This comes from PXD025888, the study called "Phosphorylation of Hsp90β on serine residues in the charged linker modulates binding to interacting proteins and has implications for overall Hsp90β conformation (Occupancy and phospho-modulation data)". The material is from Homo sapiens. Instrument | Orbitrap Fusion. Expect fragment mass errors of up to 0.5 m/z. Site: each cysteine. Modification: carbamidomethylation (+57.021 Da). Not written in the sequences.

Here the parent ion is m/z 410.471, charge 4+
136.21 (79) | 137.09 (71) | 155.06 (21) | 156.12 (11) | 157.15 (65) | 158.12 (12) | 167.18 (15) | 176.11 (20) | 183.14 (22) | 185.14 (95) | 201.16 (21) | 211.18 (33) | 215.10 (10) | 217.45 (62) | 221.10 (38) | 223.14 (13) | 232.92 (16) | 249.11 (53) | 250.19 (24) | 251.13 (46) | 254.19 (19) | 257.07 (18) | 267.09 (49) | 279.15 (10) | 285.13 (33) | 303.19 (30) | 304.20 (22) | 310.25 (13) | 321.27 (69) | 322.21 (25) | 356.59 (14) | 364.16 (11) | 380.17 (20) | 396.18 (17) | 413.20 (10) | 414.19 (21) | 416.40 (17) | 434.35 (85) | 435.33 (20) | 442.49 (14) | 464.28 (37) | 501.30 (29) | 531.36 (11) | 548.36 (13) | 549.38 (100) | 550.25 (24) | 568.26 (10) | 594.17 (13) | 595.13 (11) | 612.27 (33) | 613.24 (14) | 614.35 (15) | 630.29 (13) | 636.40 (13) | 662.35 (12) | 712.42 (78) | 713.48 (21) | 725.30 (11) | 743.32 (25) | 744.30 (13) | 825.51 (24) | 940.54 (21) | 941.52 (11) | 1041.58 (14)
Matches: {"ALEHFTDLYDIK(+8)R(+10)": "99%"}
Modifications: a heavy SILAC label on K12 and a heavy SILAC label on R13 | Chemical formula: C62[13C]12H113N13[15N]6O22 | Theoretical neutral mass: 1637.8532 Da | Cleavages seen: 7 of 12 | From protein: Clathrin heavy chain 1 (CLTC, Q00610) | Location: 626-638 | Precursor neutral mass: 1637.855 Da
Fragment matches:
136.21 (79) = imm(Y) | 137.09 (71) = ? | 155.06 (21) = ? | 156.12 (11) = ? | 157.15 (65) = a2 | 158.12 (12) = ? | 167.18 (15) = b2-H2O or y1-H2O | 176.11 (20) = ? | 183.14 (22) = ? | 185.14 (95) = y1 or b2 | 201.16 (21) = ? | 211.18 (33) = ? | 215.10 (10) = ? | 217.45 (62) = ? | 221.10 (38) = ? | 223.14 (13) = ? | 232.92 (16) = ? | 249.11 (53) = ? | 250.19 (24) = ? | 251.13 (46) = ? | 254.19 (19) = ? | 257.07 (18) = ? | 267.09 (49) = ? | 279.15 (10) = ? | 285.13 (33) = ? | 303.19 (30) = y2-H2O | 304.20 (22) = ? | 310.25 (13) = ? | 321.27 (69) = y2 | 322.21 (25) = ? | 356.59 (14) = ? | 364.16 (11) = ? | 380.17 (20) = ? | 396.18 (17) = ? | 413.20 (10) = y6(2+) | 414.19 (21) = ? | 416.40 (17) = ? | 434.35 (85) = y3 | 435.33 (20) = y3 13C | 442.49 (14) = ? | 464.28 (37) = b8(2+) | 501.30 (29) = ? | 531.36 (11) = y4-H2O | 548.36 (13) = ? | 549.38 (100) = y4 | 550.25 (24) = y4 13C | 568.26 (10) = ? | 594.17 (13) = ? | 595.13 (11) = ? | 612.27 (33) = ? | 613.24 (14) = ? | 614.35 (15) = ? | 630.29 (13) = ? | 636.40 (13) = ? | 662.35 (12) = ? | 712.42 (78) = y5 | 713.48 (21) = y5 13C | 725.30 (11) = ? | 743.32 (25) = ? | 744.30 (13) = ? | 825.51 (24) = y6 | 940.54 (21) = y7 | 941.52 (11) = y7 13C | 1041.58 (14) = y8